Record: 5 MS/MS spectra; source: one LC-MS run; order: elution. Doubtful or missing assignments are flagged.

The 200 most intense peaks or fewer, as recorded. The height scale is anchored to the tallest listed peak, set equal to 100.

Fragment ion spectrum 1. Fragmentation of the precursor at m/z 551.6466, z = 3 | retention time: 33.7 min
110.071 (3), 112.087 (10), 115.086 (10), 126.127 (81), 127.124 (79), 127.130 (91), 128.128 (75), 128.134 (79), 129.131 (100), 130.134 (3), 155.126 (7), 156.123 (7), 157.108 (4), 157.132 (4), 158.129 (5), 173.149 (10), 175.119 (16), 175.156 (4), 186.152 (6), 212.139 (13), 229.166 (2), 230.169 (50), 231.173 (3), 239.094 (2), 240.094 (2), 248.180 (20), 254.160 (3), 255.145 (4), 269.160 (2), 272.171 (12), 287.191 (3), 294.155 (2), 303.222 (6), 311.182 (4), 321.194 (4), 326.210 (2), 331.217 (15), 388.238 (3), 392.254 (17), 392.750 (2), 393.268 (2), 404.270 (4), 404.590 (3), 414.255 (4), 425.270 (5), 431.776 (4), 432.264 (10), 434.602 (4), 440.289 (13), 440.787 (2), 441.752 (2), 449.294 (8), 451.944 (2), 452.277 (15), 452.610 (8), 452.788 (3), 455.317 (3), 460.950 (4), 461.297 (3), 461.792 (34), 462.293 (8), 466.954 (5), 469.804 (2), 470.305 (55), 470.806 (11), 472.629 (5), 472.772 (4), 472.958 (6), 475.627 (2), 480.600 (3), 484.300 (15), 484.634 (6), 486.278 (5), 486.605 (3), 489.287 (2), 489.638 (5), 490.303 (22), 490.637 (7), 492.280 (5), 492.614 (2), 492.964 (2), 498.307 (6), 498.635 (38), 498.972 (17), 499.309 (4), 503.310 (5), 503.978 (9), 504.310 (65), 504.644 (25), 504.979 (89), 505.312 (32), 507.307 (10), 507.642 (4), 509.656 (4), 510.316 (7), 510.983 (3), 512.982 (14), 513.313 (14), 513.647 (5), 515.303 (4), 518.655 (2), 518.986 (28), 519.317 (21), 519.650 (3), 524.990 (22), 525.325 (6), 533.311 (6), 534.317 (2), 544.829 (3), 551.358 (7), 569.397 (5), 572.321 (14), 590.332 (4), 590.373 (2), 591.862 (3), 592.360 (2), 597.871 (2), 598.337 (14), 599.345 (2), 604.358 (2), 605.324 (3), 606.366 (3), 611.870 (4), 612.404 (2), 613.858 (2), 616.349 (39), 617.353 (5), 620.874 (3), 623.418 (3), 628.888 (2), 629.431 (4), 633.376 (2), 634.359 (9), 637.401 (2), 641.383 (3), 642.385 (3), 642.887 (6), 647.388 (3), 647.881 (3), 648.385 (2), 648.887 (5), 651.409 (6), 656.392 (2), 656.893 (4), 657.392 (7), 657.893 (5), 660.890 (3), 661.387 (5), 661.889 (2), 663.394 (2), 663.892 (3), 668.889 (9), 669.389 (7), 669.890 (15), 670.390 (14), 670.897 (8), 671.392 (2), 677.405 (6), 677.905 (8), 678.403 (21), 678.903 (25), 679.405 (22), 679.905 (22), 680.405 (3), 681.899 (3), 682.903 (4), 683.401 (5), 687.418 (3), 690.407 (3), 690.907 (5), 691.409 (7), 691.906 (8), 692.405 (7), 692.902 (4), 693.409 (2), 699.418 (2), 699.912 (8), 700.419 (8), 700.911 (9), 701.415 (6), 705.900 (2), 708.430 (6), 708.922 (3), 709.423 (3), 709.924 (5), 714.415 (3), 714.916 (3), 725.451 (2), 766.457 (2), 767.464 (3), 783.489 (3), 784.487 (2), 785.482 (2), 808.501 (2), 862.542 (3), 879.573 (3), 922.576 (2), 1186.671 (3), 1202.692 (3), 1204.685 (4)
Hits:
1) [+229.1629]-TTTT[+79.9663]PGRK[+229.1629]PR (confident, 98%)
Chemical formula: C62[13C]8H124N19[15N]2O22P | Mass error: +0.2 ppm | Protein match: High mobility group protein HMG-I/HMG-Y (HMGA1, P17096) | Measured neutral mass: 1651.918 Da | Residues whose order the peaks leave open: P5-G6
Annotated peaks: 112.087 imm R-17 | 126.127 reporter | 127.124 reporter | 127.130 reporter | 128.128 reporter | 128.134 reporter | 129.131 reporter | 130.134 reporter | 157.108 y1-18 | 175.119 y1 | 230.169 intact tag | 231.173 intact tag isotope | 254.160 y2-18 | 255.145 y2-17 | 272.171 y2 | 303.222 a1 | 311.182 internal-PGR | 331.217 b1 | 393.268 y4^2 | 404.270 a2 | 414.255 b2-18 | 432.264 b2 | 461.792 y6-17^2 | 462.293 y6-17^2 isotope | 470.305 y6^2 | 470.806 y6^2 isotope | 515.303 b3-18 | 518.986 p-98^3 | 519.317 p-98^3 isotope | 519.650 p-98^3 2nd isotope | 533.311 b3 | 534.317 b3 isotope | 612.404 y3-17 | 616.349 b4-98 | 617.353 b4-98 isotope | 629.431 y3 | 922.576 y6-17

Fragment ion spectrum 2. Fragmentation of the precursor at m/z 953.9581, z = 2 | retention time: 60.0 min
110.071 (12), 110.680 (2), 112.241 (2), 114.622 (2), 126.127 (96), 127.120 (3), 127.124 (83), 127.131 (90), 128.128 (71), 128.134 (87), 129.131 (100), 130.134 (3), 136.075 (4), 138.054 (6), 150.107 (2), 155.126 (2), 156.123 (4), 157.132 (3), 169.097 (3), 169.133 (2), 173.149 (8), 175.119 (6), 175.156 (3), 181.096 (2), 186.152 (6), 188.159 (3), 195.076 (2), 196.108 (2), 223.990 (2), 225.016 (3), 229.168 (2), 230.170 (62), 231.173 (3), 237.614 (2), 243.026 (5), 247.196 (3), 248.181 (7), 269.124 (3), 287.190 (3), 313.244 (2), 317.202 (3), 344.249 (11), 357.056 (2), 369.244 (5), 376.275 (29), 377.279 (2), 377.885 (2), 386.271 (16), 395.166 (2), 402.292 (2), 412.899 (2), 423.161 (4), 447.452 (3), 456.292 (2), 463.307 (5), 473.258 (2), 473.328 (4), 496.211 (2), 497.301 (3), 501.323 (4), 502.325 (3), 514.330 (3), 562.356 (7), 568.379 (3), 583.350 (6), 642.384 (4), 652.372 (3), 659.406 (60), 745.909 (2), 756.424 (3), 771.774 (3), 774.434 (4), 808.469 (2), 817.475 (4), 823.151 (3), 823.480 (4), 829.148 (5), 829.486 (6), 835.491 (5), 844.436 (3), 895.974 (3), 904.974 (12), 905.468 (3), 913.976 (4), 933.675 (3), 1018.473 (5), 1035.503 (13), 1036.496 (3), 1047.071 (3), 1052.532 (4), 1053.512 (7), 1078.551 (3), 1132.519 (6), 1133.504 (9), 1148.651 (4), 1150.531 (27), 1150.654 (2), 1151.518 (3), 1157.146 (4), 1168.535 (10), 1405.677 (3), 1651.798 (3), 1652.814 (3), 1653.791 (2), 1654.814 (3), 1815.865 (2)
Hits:
1) [+229.1629]-RQS[+79.9663]SSYDDPWK[+229.1629] (tentative, 50%)
2) [+229.1629]-RQSSS[+79.9663]YDDPWK[+229.1629] (doubtful, 30%)
3) [+229.1629]-RQSS[+79.9663]SYDDPWK[+229.1629] (doubtful, 20%)
Protein match: RalBP1-associated Eps domain-containing protein 1 (REPS1, Q96D71) | Measured neutral mass: 1905.902 Da
Annotated peaks under the best match: 126.127 reporter | 127.120 reporter | 127.124 reporter | 127.131 reporter | 128.128 reporter | 128.134 reporter | 129.131 reporter | 130.134 reporter | 136.075 imm Y | 230.170 intact tag | 231.173 intact tag isotope | 376.275 y1 | 377.279 y1 isotope | 386.271 b1 | 497.301 b2-17 | 514.330 b2 | 562.356 y2 | 583.350 b3-98 | 642.384 y3-17 | 659.406 y3 | 756.424 y4-18 | 774.434 y4 | 904.974 p-98^2 | 905.468 p-98^2 isotope | 1035.503 b7-98 | 1052.532 y6 | 1150.531 b8-98

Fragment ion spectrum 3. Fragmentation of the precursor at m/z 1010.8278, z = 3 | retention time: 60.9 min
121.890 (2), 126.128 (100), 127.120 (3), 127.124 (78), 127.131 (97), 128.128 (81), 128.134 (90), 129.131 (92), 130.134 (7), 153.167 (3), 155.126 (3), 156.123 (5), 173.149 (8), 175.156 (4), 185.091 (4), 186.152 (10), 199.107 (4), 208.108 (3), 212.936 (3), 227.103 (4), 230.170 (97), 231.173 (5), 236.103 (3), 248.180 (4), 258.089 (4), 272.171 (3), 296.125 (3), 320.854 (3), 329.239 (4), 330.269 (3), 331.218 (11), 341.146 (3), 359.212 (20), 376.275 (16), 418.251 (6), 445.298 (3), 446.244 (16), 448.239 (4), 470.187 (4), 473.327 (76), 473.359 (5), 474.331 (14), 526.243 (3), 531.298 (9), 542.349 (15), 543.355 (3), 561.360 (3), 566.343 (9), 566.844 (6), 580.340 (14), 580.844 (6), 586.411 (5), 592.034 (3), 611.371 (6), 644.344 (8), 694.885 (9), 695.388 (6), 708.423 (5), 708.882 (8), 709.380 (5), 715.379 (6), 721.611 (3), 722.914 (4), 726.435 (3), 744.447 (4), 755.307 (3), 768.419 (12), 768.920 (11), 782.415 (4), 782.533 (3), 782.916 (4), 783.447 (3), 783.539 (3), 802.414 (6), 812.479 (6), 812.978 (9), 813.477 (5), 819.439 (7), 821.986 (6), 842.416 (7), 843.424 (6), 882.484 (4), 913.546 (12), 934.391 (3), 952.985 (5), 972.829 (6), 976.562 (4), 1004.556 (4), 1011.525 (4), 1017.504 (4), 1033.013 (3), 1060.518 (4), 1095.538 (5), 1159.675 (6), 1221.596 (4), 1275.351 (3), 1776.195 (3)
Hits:
1) [+229.1629]-ESPTASK[+229.1629]PC[+57.0215]FPENESS[+79.9663]PSSPK[+229.1629] (leaning, 65%)
2) [+229.1629]-ESPTASK[+229.1629]PC[+57.0215]FPENESSPSS[+79.9663]PK[+229.1629] (doubtful, 25%)
3) [+229.1629]-ESPTASK[+229.1629]PC[+57.0215]FPENES[+79.9663]SPSSPK[+229.1629] (doubtful, 5%)
Protein match: Rho GTPase-activating protein 12 (ARHGAP12, Q8IWW6) | Measured neutral mass: 3029.462 Da
Annotated peaks under the best match: 126.128 reporter | 127.120 reporter | 127.124 reporter | 127.131 reporter | 128.128 reporter | 128.134 reporter | 129.131 reporter | 130.134 reporter | 230.170 intact tag | 231.173 intact tag isotope | 272.171 y3-17^2 | 331.218 a1 | 341.146 internal-PEN | 359.212 b1 | 376.275 y1 | 418.251 a2 | 446.244 b2 | 470.187 internal-PENE | 473.327 y2 | 474.331 y2 isotope | 542.349 y3-18 | 543.355 y3-18 isotope | 580.340 b7^2 | 580.844 b7^2 isotope | 644.344 b4 | 708.882 b9^2 | 709.380 b9^2 isotope | 715.379 b5 | 726.435 y5-18 | 744.447 y5 | 782.415 b10^2 | 782.916 b10^2 isotope | 802.414 b6 | 1060.518 b15^2 | 1159.675 b7

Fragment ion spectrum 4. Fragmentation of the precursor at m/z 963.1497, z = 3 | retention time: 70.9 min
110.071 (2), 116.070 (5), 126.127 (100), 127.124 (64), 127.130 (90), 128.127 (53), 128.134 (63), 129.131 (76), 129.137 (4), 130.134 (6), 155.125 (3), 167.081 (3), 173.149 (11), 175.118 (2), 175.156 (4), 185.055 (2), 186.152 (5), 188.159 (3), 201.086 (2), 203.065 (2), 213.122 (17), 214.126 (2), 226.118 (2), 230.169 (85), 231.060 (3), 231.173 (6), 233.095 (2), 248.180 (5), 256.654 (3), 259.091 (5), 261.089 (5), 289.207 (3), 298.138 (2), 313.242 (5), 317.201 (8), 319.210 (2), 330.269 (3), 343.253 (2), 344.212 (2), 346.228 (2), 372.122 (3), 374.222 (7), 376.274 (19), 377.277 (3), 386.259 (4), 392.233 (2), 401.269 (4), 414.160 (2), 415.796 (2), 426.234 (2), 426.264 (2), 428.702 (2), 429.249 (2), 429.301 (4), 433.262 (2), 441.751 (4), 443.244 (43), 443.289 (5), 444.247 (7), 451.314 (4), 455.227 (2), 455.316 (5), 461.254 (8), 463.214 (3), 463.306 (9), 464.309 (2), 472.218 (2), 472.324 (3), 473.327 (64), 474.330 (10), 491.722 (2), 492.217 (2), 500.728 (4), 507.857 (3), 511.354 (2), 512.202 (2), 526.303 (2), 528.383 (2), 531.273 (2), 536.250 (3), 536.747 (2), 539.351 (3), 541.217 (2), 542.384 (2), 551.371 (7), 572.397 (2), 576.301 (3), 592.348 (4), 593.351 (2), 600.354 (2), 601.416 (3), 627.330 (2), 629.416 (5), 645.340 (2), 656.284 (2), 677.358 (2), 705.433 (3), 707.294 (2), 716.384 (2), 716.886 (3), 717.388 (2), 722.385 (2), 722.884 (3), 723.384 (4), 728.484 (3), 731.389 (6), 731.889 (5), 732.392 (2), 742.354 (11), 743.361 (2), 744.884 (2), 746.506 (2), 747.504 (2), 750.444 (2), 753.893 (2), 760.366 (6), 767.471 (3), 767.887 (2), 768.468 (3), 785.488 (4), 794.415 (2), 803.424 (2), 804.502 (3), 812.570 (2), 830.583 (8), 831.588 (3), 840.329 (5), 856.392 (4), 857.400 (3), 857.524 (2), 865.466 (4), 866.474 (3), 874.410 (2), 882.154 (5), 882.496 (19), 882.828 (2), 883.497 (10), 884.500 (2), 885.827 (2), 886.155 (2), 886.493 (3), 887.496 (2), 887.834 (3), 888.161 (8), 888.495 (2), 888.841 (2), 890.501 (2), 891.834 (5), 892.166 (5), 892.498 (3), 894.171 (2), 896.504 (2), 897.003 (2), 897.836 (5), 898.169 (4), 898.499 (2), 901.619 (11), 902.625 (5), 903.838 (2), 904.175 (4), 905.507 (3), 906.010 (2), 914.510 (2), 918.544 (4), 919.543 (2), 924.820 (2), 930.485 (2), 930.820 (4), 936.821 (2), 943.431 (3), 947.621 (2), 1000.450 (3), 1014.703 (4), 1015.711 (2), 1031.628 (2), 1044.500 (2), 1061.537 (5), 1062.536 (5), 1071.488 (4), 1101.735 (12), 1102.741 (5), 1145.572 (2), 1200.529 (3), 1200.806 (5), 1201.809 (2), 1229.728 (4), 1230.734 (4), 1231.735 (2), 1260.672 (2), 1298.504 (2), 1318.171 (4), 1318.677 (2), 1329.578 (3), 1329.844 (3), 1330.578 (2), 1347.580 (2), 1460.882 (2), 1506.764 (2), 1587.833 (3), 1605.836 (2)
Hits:
1) [+229.1629]-SGS[+79.9663]PSDNSGAEEMEVSLAK[+229.1629]PK[+229.1629] (fairly confident, 90%)
2) [+229.1629]-SGSPS[+79.9663]DNSGAEEMEVSLAK[+229.1629]PK[+229.1629] (doubtful, 5%)
Chemical formula: C110[13C]12H203N27[15N]3O45PS | Mass error: -0.6 ppm | Protein match: RAC-alpha serine/threonine-protein kinase (AKT1, P31749) | Measured neutral mass: 2886.427 Da | Residues whose order the peaks leave open: P4-D6, N7-E11
Annotated peaks under the best match: 126.127 reporter | 127.124 reporter | 127.130 reporter | 128.127 reporter | 128.134 reporter | 129.131 reporter | 129.137 reporter | 130.134 reporter | 230.169 intact tag | 231.173 intact tag isotope | 289.207 a1 | 317.201 b1 | 346.228 a2 | 374.222 b2 | 376.274 y1 | 377.277 y1 isotope | 414.160 internal-PSDN | 415.796 y3^2 | 443.244 b3-98 | 444.247 b3-98 isotope | 451.314 y4^2 | 455.316 y2-18 | 473.327 y2 | 474.330 y2 isotope | 507.857 y5^2 | 541.217 b3 | 542.384 internal-LAK[+229.1629] | 551.371 y6^2 | 627.330 b5-98 | 629.416 internal-SLAK[+229.1629] | 707.294 b5-18 | 742.354 b6-98 | 743.361 b6-98 isotope | 812.570 y3-18 | 830.583 y3 | 831.588 y3 isotope | 840.329 b6 | 856.392 b7-98 | 857.400 b7-98 isotope | 901.619 y4 | 902.625 y4 isotope | 930.485 p-98^3 | 930.820 p-98^3 isotope | 943.431 b8-98 | 1000.450 b9-98 | 1014.703 y5 | 1015.711 y5 isotope | 1071.488 b10-98 | 1101.735 y6 | 1102.741 y6 isotope | 1200.529 b11-98 | 1200.806 y7 | 1201.809 y7 isotope | 1298.504 b11 | 1329.578 b12-98 | 1329.844 y8 | 1330.578 b12-98 isotope | 1460.882 y9

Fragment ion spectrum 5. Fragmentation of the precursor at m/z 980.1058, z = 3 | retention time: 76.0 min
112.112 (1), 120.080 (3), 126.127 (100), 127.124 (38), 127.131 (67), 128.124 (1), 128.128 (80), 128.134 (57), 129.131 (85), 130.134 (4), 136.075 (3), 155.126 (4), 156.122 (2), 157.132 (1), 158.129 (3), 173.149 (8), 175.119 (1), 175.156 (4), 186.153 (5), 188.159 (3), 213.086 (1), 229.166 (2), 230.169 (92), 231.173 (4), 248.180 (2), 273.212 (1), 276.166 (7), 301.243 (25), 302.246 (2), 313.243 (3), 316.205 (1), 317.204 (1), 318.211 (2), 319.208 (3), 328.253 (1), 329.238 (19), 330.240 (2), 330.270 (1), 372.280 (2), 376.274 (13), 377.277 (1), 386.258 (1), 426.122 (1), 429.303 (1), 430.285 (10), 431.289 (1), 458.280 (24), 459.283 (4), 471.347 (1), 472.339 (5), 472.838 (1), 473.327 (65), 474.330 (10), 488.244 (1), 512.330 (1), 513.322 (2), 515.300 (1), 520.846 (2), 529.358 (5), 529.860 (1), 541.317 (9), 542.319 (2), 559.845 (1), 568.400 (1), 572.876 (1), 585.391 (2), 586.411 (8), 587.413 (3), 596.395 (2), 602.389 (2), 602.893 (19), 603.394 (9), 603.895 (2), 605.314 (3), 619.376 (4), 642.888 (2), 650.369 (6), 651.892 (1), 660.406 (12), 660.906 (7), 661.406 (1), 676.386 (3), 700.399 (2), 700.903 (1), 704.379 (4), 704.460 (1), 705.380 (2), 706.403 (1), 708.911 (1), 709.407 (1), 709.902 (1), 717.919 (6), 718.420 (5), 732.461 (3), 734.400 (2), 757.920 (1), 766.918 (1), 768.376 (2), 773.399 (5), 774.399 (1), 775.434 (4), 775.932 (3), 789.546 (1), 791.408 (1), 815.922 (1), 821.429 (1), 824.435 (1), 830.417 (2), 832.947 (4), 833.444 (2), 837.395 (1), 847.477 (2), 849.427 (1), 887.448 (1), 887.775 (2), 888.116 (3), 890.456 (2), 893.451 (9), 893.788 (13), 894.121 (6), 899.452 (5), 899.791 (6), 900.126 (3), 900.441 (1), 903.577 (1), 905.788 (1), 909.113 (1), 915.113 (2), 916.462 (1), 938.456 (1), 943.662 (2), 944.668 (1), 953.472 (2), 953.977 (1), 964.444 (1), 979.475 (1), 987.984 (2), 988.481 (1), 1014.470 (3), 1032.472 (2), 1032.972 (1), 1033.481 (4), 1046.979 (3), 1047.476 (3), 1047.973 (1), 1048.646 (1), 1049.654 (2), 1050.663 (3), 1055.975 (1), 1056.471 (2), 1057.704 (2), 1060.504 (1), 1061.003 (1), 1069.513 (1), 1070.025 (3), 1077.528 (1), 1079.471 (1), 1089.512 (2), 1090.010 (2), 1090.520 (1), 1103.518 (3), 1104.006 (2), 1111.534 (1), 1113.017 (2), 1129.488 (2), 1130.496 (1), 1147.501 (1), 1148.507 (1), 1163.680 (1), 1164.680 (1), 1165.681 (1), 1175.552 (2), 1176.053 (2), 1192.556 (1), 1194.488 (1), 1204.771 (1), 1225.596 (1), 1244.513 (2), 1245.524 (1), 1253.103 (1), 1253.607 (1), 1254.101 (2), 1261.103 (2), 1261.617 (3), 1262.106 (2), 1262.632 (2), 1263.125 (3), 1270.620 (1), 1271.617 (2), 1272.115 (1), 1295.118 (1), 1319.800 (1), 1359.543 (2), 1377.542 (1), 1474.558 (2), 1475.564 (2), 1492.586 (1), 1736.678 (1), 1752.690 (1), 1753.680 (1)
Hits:
1) [+229.1629]-VEM[+15.9949]YS[+79.9663]GS[+79.9663]DDDDDFNK[+229.1629]LPK[+229.1629] (confident, 98%)
Chemical formula: C112[13C]12H193N24[15N]3O48P2S | Mass error: -1.5 ppm | Protein match: Eukaryotic translation initiation factor 5B (EIF5B, O60841) | Measured neutral mass: 2937.296 Da | Residues whose order the peaks leave open: S5-S7
Annotated peaks: 120.080 imm F | 126.127 reporter | 127.124 reporter | 127.131 reporter | 128.124 reporter | 128.128 reporter | 128.134 reporter | 129.131 reporter | 130.134 reporter | 136.075 imm Y | 230.169 intact tag | 231.173 intact tag isotope | 301.243 a1 | 302.246 a1 isotope | 329.238 b1 | 330.240 b1 isotope | 376.274 y1 | 377.277 y1 isotope | 430.285 a2 | 431.289 a2 isotope | 458.280 b2 | 459.283 b2 isotope | 471.347 internal-K[+229.1629]L | 472.339 y4^2 | 472.838 y4^2 isotope | 473.327 y2 | 474.330 y2 isotope | 520.846 y5-17^2 | 529.358 y5^2 | 529.860 y5^2 isotope | 541.317 b3-64 | 542.319 b3-64 isotope | 568.400 y3-18 | 585.391 internal-NK[+229.1629]L | 586.411 y3 | 587.413 y3 isotope | 602.893 y6^2 | 603.394 y6^2 isotope | 603.895 y6^2 2nd isotope | 605.314 b3 | 619.376 internal-FNK[+229.1629] | 651.892 y7-17^2 | 660.406 y7^2 | 660.906 y7^2 isotope | 661.406 y7^2 2nd isotope | 704.379 b4-64 | 705.380 b4-64 isotope | 708.911 y8-18^2 | 709.407 y8-17^2 | 709.902 y8-17^2 isotope | 717.919 y8^2 | 718.420 y8^2 isotope | 732.461 internal-FNK[+229.1629]L | 734.400 internal-DFNK[+229.1629] | 766.918 y9-17^2 | 768.376 b4 | 775.434 y9^2 | 775.932 y9^2 isotope | 824.435 y10-17^2 | 832.947 y10^2 | 833.444 y10^2 isotope | 837.395 b5-98 | 890.456 y11^2 | 943.662 y4 | 944.668 y4 isotope | 953.472 y13-98^2 | 953.977 y13-98^2 isotope | 1057.704 y5 | 1204.771 y6 | 1319.800 y7

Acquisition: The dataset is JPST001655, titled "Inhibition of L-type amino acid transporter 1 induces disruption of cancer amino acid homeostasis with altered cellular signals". organism=Homo sapiens. Experimental condition: material: biliary tract cancer cells; strain: KKU-100; time: 15 min; extract: Fe(III)-IMAC phosphopeptide enrichment. The protease used was trypsin. Tandem mass spectra were obtained on Q Exactive.